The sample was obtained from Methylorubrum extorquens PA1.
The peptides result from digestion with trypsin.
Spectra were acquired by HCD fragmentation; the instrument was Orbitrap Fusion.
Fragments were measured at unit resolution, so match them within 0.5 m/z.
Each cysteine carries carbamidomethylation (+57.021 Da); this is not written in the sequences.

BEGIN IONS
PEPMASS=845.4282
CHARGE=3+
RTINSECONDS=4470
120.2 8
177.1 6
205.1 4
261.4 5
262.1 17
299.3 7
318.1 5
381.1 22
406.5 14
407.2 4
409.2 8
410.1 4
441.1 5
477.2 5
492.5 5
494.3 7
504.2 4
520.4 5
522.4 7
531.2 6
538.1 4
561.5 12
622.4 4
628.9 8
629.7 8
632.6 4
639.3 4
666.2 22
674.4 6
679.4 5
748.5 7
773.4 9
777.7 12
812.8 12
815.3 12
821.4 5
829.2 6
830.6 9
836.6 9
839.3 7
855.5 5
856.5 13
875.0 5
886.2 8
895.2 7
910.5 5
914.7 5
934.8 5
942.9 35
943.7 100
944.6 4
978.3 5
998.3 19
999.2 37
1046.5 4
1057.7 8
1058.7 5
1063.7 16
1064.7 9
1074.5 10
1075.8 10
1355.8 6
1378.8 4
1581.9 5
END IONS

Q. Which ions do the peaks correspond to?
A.
imm(F): 120.2
a2: 177.1
b2: 205.1
b3: 262.1
a4: 381.1
y7²⁺: 406.5
b4: 409.2
a5: 494.3
b5: 522.4
y5: 561.5
a6: 622.4
y6: 674.4
y21³⁺: 777.7
b15²⁺: 812.8
y8: 910.5
y17²⁺: 942.9
y18-H2O²⁺: 998.3
y9: 1057.7
y9 isotope: 1058.7
y19²⁺: 1063.7
b13: 1378.8

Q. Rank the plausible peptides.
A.
* GFGFIQPEDGSKDVFVHISAVER (confidence 0.99)

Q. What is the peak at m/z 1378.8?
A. For m/z 1378.8, the assignment is b13: the first 13 residues (GFGFIQPEDGSKD), charge 1+.

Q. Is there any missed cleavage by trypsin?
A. 1 skipped, after K12.

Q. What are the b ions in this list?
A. b2, b3, b4, b5, b13 and b15.